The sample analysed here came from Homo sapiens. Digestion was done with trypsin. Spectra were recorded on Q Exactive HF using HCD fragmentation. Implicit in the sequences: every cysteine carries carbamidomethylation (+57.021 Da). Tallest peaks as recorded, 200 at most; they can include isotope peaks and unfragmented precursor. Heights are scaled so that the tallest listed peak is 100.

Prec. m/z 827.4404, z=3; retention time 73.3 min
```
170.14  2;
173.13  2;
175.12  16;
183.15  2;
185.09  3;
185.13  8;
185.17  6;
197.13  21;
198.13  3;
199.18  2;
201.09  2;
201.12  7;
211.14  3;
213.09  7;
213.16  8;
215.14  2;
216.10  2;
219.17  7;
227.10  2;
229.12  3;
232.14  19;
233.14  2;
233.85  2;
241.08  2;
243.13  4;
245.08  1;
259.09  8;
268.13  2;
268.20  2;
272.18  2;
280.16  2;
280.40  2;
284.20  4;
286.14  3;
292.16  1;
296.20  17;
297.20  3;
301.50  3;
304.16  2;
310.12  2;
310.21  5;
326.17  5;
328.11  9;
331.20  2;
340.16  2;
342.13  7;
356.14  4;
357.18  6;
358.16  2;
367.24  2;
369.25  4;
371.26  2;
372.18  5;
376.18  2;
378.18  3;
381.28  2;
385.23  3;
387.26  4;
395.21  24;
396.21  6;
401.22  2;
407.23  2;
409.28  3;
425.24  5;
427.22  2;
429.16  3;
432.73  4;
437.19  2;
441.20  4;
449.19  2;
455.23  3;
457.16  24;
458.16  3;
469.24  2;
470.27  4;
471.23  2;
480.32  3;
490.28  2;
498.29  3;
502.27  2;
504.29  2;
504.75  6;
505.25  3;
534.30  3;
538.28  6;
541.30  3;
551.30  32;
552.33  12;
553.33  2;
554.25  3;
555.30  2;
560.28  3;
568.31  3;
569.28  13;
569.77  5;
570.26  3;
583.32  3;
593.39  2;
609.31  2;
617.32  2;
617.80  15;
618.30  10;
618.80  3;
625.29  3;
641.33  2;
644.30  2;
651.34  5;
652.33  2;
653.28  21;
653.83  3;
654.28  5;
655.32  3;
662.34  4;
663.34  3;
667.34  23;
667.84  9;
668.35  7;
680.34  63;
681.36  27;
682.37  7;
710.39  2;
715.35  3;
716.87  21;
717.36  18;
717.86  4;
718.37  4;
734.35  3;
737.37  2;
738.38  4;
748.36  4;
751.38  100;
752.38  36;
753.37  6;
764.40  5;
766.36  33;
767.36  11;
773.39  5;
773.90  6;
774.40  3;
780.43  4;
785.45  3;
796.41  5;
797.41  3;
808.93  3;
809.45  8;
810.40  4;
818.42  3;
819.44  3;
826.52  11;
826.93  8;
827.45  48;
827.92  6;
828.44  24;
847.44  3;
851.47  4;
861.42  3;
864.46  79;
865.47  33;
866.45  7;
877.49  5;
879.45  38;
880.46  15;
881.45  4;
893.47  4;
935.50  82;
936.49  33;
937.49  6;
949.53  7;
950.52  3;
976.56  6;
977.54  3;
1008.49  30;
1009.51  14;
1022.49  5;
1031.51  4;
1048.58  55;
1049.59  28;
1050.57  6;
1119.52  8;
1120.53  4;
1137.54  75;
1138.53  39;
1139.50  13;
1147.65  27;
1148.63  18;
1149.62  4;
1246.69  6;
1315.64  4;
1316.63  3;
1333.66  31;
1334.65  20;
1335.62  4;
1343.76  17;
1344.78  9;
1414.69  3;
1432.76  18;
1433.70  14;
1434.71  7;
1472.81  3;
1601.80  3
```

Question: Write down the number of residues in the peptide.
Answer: Length: 22 residues.

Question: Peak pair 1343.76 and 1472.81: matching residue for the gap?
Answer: The step is 129.05; glutamate (E) has residue mass 129.04 and matches it.

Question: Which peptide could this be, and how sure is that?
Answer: DPDEPVLLEEPVVLALAEK[+27.9949]YGR
Certainty: 0.85

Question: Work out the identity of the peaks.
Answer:
751.38,y6
935.50,y8
864.46,y7
1137.54,b10
680.34,y5
1048.58,y9
879.45,b8
752.38,y6 13C
865.47,y7 13C
766.36,b7
936.49,y8 13C
551.30,y4
1333.66,b12
1008.49,b9
1049.59,y9 13C
1147.65,y10
395.21,y3
457.16,b4
653.28,b6
197.13,int(PV)
1334.65,b12 13C
232.14,y2
296.20,int(PVV)
1343.76,y12
175.12,y1
880.46,b8 13C
767.36,b7 13C
1344.78,y12 13C
328.11,b3
259.09,int(EE)
213.16,int(VL)
1119.52,b10-18
185.13,int(LA)
342.13,int(PDE)
213.09,b2
357.18,int(AEK[+27.9949])
185.17,int(VL-28)
937.49,y8 13C2
753.37,y6 13C2
396.21,y3 13C
425.24,int(EPVV)
651.34,int(PDEPVL)
372.18,int(LEE)
310.21,int(PVL)
326.17,int(EPV)
1315.64,b12-18
748.36,b7-18
284.20,int(VLA)
432.73,y7^2+
243.13,int(LE)
458.16,b4 13C
185.09,a2
429.16,a4
378.18,y3-17
480.32,int(PVVLA)
1316.63,b12-18 13C
734.35,y6-17
1472.81,y13
625.29,a6
198.13,int(PV) 13C
409.28,int(PVVL)
297.20,int(PVV) 13C
652.33,int(PDEPVL) 13C
215.14,int(LE-28)
201.09,int(AE)
241.08,int(EE-18)
245.08,int(DE)

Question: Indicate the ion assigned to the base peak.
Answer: It is y6 at m/z 751.38: the last 6 residues (AEKYGR), charge 1+.

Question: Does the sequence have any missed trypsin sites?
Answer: Zero missed sites.

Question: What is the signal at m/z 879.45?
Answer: Identity of m/z 879.45: b8 - the first 8 residues (DPDEPVLL), charge 1+.

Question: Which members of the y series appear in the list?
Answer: y1, y2, y3, y4, y5, y6, y7, y8, y9, y10, y12 and y13.